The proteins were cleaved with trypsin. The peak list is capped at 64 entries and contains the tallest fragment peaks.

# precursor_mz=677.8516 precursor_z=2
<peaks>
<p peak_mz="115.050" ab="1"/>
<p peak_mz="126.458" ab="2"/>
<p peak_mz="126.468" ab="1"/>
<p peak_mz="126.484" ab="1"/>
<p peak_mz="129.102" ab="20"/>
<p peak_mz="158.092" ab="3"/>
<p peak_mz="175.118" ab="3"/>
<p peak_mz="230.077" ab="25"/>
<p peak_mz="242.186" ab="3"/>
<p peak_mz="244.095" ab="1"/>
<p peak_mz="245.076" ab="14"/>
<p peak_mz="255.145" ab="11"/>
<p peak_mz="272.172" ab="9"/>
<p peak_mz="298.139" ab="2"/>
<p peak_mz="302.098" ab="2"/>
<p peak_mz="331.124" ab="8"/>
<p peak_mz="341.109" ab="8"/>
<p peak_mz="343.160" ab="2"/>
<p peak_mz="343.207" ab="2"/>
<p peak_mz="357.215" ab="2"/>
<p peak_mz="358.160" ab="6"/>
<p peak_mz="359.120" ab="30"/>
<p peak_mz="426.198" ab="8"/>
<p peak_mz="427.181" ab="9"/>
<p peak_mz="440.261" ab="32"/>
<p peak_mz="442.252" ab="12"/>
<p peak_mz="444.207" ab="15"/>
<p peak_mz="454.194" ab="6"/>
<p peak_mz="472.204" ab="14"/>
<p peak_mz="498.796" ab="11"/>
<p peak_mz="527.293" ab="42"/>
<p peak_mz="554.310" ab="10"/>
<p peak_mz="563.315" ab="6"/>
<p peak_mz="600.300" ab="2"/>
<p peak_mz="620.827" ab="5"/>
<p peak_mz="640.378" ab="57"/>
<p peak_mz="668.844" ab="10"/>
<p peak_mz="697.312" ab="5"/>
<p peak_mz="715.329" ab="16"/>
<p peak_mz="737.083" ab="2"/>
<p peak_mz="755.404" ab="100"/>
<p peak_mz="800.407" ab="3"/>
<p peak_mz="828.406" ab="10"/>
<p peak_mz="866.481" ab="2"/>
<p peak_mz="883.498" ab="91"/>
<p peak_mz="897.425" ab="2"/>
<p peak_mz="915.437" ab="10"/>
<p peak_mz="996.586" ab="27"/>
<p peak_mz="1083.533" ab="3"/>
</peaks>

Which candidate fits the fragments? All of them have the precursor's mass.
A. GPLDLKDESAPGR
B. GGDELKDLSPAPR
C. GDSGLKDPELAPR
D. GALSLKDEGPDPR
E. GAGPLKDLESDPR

Select B (GGDELKDLSPAPR).

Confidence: 99%
Marked peaks:
  175.118 y(1)
  272.172 y(2)
  343.207 y(3)
  440.261 y(4)
  527.293 y(5)
  640.378 y(6)
  755.404 y(7)
  883.498 y(8)
  442.252 y(8) 2+
  996.586 y(9)
  498.796 y(9) 2+
  563.315 y(10) 2+
  620.827 y(11) 2+
  115.050 b(2)
  230.077 b(3)
  359.120 b(4)
  472.204 b(5)
  600.300 b(6)
  715.329 b(7)
  358.160 b(7) 2+
  828.406 b(8)
  915.437 b(9)
  1083.533 b(11)
  158.092 y(1)-NH3
  255.145 y(2)-NH3
  866.481 y(8)-NH3
  554.310 y(10)-H2O 2+
  341.109 b(4)-H2O
  454.194 b(5)-H2O
  697.312 b(7)-H2O
  897.425 b(9)-H2O
  331.124 a(4)
  444.207 a(5)
  668.844 parent-H2O 2+
  242.186 int. LK
  245.076 int. DE
  302.098 int. GDE
  357.215 int. LKD